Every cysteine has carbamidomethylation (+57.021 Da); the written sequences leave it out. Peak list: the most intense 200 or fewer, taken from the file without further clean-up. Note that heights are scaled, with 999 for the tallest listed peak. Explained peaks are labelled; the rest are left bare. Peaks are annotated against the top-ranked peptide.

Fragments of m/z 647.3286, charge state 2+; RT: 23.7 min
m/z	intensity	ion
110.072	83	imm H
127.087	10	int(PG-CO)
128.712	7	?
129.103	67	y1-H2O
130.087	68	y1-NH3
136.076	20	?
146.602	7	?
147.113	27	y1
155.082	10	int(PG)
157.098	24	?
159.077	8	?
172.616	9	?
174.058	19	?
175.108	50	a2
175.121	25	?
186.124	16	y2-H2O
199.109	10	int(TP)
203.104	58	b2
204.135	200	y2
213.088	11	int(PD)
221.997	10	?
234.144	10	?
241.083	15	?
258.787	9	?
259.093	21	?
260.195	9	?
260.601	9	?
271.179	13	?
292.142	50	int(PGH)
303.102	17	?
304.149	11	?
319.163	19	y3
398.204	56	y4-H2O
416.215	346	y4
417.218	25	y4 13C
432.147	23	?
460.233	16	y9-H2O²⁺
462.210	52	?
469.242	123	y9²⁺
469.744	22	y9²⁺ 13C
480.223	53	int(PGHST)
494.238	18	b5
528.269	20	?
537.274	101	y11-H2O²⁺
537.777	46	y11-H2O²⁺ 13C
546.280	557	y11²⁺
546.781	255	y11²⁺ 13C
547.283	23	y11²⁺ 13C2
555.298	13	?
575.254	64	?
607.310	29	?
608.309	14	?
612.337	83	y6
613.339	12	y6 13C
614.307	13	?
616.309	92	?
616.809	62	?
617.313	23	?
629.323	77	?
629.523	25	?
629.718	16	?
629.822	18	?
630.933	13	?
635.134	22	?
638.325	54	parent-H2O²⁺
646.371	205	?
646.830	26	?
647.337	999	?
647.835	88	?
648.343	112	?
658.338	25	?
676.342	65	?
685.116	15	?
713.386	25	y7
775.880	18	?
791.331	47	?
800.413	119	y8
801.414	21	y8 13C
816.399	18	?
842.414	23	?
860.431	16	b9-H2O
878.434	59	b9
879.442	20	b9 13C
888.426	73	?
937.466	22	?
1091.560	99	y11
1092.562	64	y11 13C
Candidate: TTPGHSTPVPDGK - high, 99%
Molecular formula: C55H88N16O20
Precursor error: +5.1 ppm
Intensity explained: 53%
Backbone bonds with an ion: 9 of 12
Species: Homo sapiens
Order not fixed by the main ion series: P3-G4, P8-V9

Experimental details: The sample comes from Homo sapiens. The data were collected using HCD fragmentation.